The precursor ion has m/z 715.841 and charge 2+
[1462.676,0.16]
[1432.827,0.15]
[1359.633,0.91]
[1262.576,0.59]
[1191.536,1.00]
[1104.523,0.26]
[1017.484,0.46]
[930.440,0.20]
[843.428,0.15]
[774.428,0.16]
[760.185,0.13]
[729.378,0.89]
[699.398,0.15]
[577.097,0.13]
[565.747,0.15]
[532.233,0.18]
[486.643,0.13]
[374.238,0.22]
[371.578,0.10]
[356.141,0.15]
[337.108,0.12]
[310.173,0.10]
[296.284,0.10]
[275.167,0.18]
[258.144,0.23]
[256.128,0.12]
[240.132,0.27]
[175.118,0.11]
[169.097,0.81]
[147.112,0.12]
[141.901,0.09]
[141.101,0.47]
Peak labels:
147.112 → y1
275.167 → y2
374.238 → y3
729.378 → y6
843.428 → y7
930.440 → y8
1017.484 → y9
1104.523 → y10
1191.536 → y11
1262.576 → y12
1359.633 → y13
169.097 → b2
240.132 → b3
258.144 → y2-NH3
141.101 → a2
256.128 → int. PAS
356.141 → int. PEE
Putative peptide: APASSSSNPEEVQK
Posterior probability: 99%
Mods: none
Theoretical neutral mass: 1429.6685 Da
Matched intensity: 78%
Cleavages seen: 11 of 13
Observed mass: 1429.667 Da

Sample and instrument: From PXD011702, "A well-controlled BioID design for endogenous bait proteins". This one is from Homo sapiens. The sample: strain: HCT116; material: cells; treatment: doxorubicin and biotin; dose: doxorubicin 1 µM; biotin 50 µM; time: 24 h; medium: McCoy's 5A with dialyzed FBS; extract: streptavidin enrichment of biotinylated proteins. Digestion enzyme: trypsin. The instrument used was Q Exactive. Where isotope peaks gave a fragment's charge, it was converted to its singly charged m/z.